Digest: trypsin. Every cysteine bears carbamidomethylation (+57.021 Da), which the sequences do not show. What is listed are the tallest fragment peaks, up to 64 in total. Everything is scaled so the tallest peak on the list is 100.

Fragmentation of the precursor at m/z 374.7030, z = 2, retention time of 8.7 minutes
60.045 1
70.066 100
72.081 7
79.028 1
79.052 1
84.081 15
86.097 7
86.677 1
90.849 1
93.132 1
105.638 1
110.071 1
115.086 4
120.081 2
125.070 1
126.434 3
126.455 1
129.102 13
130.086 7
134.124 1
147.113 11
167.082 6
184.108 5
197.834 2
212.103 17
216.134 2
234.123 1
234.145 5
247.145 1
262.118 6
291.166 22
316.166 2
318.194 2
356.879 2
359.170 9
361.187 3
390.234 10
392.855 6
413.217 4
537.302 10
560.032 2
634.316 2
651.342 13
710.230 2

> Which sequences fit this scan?
PNFVGSK, 0.99

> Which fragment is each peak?
60.045 (imm S); 70.066 (imm P); 72.081 (imm V); 84.081 (imm K-NH3); 120.081 (imm F); 129.102 (y1-H2O); 130.086 (y1-NH3); 147.113 (y1); 184.108 (a2); 212.103 (b2); 216.134 (y2-H2O); 234.123 (int NF-CO); 234.145 (y2); 247.145 (int FV); 262.118 (int NF); 291.166 (y3); 359.170 (b3); 361.187 (int NFV); 390.234 (y4); 537.302 (y5); 634.316 (y6-NH3); 651.342 (y6)

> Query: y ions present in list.
y1, y2, y3, y4, y5 and y6.

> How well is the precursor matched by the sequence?
The deviation from the calculated m/z of 374.7030 is -0.1 ppm.